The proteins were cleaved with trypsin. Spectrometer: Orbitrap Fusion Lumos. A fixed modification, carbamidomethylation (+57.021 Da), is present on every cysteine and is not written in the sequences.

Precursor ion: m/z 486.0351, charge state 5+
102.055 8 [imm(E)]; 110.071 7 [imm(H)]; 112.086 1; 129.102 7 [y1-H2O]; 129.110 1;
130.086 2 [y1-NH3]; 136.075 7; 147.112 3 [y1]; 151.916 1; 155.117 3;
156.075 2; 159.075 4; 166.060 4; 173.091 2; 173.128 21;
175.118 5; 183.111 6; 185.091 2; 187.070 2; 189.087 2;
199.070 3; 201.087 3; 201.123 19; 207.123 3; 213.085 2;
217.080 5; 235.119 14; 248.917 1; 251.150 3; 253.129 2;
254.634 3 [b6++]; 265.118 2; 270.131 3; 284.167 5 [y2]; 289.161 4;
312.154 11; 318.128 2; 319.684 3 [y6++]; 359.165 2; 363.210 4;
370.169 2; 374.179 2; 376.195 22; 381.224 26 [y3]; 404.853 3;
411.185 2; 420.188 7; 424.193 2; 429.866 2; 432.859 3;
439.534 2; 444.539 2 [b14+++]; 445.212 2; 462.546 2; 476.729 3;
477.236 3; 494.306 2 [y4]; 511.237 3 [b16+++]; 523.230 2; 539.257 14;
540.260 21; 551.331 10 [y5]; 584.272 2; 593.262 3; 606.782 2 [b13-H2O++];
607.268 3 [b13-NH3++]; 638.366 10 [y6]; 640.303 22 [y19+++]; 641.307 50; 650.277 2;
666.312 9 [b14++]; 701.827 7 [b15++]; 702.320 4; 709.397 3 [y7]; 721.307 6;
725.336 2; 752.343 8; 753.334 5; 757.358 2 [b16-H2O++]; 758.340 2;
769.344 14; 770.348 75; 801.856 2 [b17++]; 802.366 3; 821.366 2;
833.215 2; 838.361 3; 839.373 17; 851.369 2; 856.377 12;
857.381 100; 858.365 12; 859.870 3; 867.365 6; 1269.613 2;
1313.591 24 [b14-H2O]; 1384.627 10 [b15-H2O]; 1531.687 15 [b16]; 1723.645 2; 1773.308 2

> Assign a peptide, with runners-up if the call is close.
  KGGAGHTDGPHSQTAEADASGLPHK (confidence 99%)